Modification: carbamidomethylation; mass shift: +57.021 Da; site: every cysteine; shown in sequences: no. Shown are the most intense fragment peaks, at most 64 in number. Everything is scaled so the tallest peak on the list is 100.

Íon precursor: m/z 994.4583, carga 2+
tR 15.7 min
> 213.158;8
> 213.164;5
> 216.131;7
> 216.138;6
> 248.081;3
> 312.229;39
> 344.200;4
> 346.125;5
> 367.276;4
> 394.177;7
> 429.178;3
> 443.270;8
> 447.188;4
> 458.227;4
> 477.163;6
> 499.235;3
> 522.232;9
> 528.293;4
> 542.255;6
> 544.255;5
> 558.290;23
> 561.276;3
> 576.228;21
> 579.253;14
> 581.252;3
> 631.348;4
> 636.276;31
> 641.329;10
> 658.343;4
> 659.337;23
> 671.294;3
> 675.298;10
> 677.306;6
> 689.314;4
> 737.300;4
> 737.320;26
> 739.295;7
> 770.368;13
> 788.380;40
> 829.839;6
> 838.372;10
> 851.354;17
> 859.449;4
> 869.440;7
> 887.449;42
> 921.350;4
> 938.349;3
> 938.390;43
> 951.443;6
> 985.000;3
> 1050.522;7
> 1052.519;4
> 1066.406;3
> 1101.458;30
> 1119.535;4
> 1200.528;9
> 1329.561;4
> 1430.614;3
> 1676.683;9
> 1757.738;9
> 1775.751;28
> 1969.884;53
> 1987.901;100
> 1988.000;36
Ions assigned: y(3) at 394.18, y(4) at 522.23, y(5) at 579.25, y(6) at 636.28, y(7) at 737.32, y(8) at 851.35, y(9) at 938.39, y(10) at 1101.46, y(11) at 1200.53, y(12) at 1329.56, y(13) at 1430.61, y(15) at 1676.68, y(16) at 1775.75, b(2) at 213.16, b(3) at 312.23, b(4) at 443.27, b(5) at 558.29, b(6) at 659.34, b(7) at 788.38, b(8) at 887.45, b(9) at 1050.52, y(2)-H2O at 216.13, y(15)-H2O²⁺ at 829.84, y(16)-H2O at 1757.74, b(6)-H2O at 641.33, b(7)-H2O at 770.37, b(8)-H2O at 869.44, b(10)-H2O at 1119.54, a(6) at 631.35, p at 1987.90, internal LVM at 344.20, internal DTE at 346.13, internal VMDT at 447.19, internal MDTE at 477.16
Best candidate: VLVMDTEVYSNTGGQCSK (confidence 0.99)
Modified residues: only the fixed ones
Elemental formula: C82H134N22O31S2
Monoisotopic mass: 1986.9027 Da
Share of listed intensity explained: 72%
Protein match: Pyruvate flavodoxin/ferredoxin oxidoreductase domain protein (Amuc_0799, B2UQ98)
Protein's organism: Akkermansia muciniphila
Precursor neutral mass: 1986.902 Da

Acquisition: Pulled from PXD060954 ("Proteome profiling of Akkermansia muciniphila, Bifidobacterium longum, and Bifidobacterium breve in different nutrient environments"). Taxon: Akkermansia muciniphila ATCC BAA-835. Conditions of this sample: strain: ATCC BAA-835; treatment: monoculture; medium: BHI base medium; material: cell pellet; time: 24 h. For digestion, trypsin was used. Run on timsTOF Pro.